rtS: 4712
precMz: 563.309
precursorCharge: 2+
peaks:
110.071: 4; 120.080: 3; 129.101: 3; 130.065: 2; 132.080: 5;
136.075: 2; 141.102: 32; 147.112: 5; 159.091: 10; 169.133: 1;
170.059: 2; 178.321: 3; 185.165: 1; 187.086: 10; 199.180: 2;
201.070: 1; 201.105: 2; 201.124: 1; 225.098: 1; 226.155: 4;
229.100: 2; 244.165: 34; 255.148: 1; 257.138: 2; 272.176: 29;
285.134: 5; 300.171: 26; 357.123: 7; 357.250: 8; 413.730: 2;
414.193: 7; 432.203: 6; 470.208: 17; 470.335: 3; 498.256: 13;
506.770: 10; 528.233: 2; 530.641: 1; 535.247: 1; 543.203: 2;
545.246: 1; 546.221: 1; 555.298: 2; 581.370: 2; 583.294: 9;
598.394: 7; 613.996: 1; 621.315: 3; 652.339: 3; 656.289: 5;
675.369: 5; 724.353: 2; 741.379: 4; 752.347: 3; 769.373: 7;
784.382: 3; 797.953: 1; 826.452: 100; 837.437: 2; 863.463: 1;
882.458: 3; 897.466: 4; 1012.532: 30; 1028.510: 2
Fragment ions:
ion	m/z
y1+	147.112
y2+	244.165
y3+	357.250
y4+	470.335
y5+	598.394
y6+	826.452
y6++	413.730
y7+	1012.532
y7++	506.770
b2+	300.171
b3+	528.233
b4+	656.289
b5+	769.373
b6+	882.458
y1-H2O+	129.101
y2-H2O+	226.155
y5-NH3+	581.370
y7-NH3++	498.256
b5-NH3+	752.347
a2+	272.176
a5+	741.379
int C(+125.05)Q	357.123
int C(+125.05)QL	470.208
int WC(+125.05)Q	543.203
int C(+125.05)QLL	583.294
W immonium	159.091
Top hit: LWC(+125.05)QLLPK
Estimated probability: 0.99
Mods: N-ethylmaleimide on C3; Molecular formula: C54H84N12O12S; Explained intensity: 72%; Backbone bonds with an ion: 7 of 7; Precursor neutral mass: 1124.603 Da; Order not fixed by the main ion series: none

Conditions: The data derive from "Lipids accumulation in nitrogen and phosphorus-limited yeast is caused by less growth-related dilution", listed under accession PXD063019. Species in the dataset: Yarrowia lipolytica and Rhodotorula toruloides. Conditions of this sample: strain: IFO0880; material: cells; method: label-free data-dependent acquisition, Orbitrap Fusion Lumos. Enzyme: trypsin. Which fragmentation method? HCD.